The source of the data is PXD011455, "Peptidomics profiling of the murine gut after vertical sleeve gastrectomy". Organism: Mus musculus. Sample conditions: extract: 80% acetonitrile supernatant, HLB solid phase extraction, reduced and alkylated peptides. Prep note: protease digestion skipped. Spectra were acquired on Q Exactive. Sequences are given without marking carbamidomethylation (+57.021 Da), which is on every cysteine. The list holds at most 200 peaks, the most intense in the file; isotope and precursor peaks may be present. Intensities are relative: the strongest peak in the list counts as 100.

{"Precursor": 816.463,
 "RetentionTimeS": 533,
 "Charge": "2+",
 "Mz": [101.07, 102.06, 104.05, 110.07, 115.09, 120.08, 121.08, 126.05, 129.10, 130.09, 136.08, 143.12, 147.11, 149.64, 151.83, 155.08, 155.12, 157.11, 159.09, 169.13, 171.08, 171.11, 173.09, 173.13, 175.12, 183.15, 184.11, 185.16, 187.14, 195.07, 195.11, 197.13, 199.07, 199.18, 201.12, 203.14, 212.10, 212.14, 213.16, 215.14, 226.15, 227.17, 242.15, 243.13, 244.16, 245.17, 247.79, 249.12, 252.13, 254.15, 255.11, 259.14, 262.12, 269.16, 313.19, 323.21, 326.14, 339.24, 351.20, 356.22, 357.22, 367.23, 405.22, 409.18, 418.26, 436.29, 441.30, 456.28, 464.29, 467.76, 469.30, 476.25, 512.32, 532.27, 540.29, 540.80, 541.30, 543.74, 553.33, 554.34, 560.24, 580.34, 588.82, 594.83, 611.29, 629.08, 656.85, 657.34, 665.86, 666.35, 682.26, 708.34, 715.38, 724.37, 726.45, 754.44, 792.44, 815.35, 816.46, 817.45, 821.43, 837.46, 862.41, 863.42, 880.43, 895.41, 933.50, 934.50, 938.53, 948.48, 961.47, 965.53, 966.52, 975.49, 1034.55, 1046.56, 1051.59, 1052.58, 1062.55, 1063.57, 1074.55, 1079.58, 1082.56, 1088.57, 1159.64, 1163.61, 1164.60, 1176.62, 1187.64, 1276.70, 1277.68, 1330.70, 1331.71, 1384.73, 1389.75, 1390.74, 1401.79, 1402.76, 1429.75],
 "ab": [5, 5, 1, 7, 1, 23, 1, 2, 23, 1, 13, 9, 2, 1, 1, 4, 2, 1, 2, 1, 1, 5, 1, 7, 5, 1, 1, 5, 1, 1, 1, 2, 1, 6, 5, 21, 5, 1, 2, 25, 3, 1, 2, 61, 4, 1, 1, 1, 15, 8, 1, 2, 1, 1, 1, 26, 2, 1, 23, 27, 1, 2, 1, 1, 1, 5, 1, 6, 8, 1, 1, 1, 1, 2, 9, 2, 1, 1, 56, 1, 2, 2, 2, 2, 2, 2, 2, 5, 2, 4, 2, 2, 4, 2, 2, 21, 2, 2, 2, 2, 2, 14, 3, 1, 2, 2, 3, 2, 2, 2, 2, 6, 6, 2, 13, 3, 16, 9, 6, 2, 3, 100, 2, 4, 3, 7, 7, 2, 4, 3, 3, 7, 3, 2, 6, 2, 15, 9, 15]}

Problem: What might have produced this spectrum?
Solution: IELIERPNNPPGVLA
Match probability: 99%

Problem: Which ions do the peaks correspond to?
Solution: y(2) = 203.14, y(5) = 456.28, y(6) = 553.33, y(11) = 1163.61, y(12) = 1276.70, b(2) = 243.13, b(3) = 356.22, b(4) = 469.30, b(6) = 754.44, b(8) = 965.53, b(9) = 1079.58, b(9)^2+ = 540.29, b(10) = 1176.62, b(10)^2+ = 588.82, b(12) = 1330.70, b(12)^2+ = 665.86, b(13)^2+ = 715.38, b(5)-H2O = 580.34, b(9)-NH3 = 1062.55, b(12)-H2O^2+ = 656.85, b(12)-NH3^2+ = 657.34, a(2) = 215.14, a(4) = 441.30, a(6) = 726.45, a(9) = 1051.59, prec^2+ = 816.46, internal PG = 155.08, internal PN-CO = 184.11, internal VL-CO = 185.16, internal PP = 195.11, internal LI-CO = 199.18, internal PN = 212.10, internal VL = 213.16, internal LI = 227.17, internal PPG = 252.13, internal PGV = 254.15, internal PNN = 326.14, internal PPGV = 351.20, internal PGVL = 367.23, internal PPGVL = 464.29, internal LIER = 512.32, imm E = 102.06, b(3) iso1 = 357.22, b(9)^2+ iso1 = 540.80, b(9)^2+ iso2 = 541.30, y(6) iso1 = 554.34, b(12) iso1 = 1331.71

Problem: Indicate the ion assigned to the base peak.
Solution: m/z 1079.58 is identified as b(9), representing the first 9 residues (IELIERPNN), charge 1+.

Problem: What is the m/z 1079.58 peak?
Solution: m/z 1079.58 is assigned as b(9), that is, the first 9 residues (IELIERPNN), charge 1+.